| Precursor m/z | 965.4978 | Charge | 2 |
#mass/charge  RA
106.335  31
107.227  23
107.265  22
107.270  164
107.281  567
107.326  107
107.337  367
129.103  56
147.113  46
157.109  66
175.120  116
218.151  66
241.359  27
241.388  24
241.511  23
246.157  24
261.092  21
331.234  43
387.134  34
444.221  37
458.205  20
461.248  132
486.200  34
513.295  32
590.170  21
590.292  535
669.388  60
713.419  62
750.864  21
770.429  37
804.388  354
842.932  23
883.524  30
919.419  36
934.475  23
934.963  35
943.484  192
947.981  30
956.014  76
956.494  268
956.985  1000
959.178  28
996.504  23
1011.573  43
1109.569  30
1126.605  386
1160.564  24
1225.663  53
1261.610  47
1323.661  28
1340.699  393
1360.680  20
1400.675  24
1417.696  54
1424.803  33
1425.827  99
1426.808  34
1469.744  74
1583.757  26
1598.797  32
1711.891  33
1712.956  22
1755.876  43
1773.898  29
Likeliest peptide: RGWIGVTIQDVDENTAR (prob. 99%)
Modifications: none | Molecular formula: C82H132N26O28 | Calculated monoisotopic mass: 1928.9704 Da | Precursor mass error: +5.5 ppm | Intensity explained: 62% | Bonds covered: 13 of 16 | Protein: Probable periplasmic serine endoprotease DegP-like (DVU_1468, Q72C16) | Position in protein: 267-283 | Organism: Nitratidesulfovibrio vulgaris | Precursor neutral mass: 1928.981 Da
Fragment assignments: y1 175.12, y2 246.16, y4 461.25, y5 590.29, y7 804.39, y8 919.42, y10 1160.56, y11 1261.61, y12 1360.68, y13 1417.70, y16 1773.90, b4 513.30, b6 669.39, b7 770.43, b8 883.52, b9 1011.57, b10 1126.61, b11 1225.66, b12 1340.70, b13 1469.74, b15++ 842.93, b16 1755.88, y1-H2O 157.11, y4-NH3 444.22, y13-NH3 1400.68, b10-NH3 1109.57, b12-NH3 1323.66, p-H2O++ 956.49, p-NH3++ 956.99

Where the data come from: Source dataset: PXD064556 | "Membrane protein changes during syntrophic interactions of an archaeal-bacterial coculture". Species in the dataset: Nitratidesulfovibrio vulgaris str. Hildenborough and Methanococcus maripaludis S2. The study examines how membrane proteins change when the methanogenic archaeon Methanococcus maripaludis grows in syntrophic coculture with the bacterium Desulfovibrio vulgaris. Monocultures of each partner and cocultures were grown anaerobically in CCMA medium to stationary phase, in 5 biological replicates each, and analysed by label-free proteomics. Protease used: trypsin. Spectra from Orbitrap Exploris 480, fragmentation method HCD.